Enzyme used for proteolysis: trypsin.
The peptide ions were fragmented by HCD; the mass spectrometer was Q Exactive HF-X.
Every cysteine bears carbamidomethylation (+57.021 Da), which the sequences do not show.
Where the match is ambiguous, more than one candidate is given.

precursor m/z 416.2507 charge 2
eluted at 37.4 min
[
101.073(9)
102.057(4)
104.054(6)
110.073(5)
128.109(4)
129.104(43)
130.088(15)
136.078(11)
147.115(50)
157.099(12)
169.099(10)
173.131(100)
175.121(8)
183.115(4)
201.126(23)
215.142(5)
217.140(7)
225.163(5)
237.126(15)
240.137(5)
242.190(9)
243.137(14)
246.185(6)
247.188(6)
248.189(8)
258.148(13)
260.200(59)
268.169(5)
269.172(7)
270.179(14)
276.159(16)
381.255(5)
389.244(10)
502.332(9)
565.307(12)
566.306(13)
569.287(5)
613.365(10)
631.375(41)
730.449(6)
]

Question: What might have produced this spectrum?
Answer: TVELIEK
Confidence: very strong, 99%

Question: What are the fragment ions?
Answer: 102.057 = imm. E | 129.104 = y1-H2O | 130.088 = y1-NH3 | 147.115 = y1 | 173.131 = a2 | 183.115 = b2-H2O | 201.126 = b2 | 215.142 = int EL-CO | 243.137 = int EL | 258.148 = y2-H2O | 276.159 = y2 | 389.244 = y3 | 502.332 = y4 | 613.365 = y5-H2O | 631.375 = y5 | 730.449 = y6

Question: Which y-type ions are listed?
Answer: y1, y2, y3, y4, y5 and y6.